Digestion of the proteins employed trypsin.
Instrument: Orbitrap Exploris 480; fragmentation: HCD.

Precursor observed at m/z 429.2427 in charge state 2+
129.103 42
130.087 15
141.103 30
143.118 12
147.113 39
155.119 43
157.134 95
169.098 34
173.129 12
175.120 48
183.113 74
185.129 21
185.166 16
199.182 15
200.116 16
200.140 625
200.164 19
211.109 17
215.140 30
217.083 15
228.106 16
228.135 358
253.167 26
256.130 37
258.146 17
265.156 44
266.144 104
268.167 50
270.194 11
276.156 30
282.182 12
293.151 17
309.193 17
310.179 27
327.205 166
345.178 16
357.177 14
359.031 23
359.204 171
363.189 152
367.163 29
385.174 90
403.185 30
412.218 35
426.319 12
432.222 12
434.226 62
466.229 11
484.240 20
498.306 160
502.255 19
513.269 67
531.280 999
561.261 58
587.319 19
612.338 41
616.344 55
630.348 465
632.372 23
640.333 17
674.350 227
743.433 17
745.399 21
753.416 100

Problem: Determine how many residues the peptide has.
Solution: The peptide is 8 residues long.

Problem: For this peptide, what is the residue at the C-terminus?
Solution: Lysine, written K.

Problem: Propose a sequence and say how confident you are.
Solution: NLVPASEK - 99%

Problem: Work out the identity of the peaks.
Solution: y1-H2O 129.103 | y1-NH3 130.087 | int PA-CO 141.103 | y1 147.113 | int PA 169.098 | a2 200.140 | b2-NH3 211.109 | int SE 217.083 | b2 228.135 | int PAS 256.130 | y2-H2O 258.146 | y5^2 266.144 | int VPA 268.167 | y2 276.156 | b3-H2O 309.193 | b3-NH3 310.179 | b3 327.205 | y3-H2O 345.178 | y3 363.189 | int PASE 385.174 | y4 434.226 | y5-H2O 513.269 | y5 531.280 | y6-H2O 612.338 | y6 630.348 | y7 743.433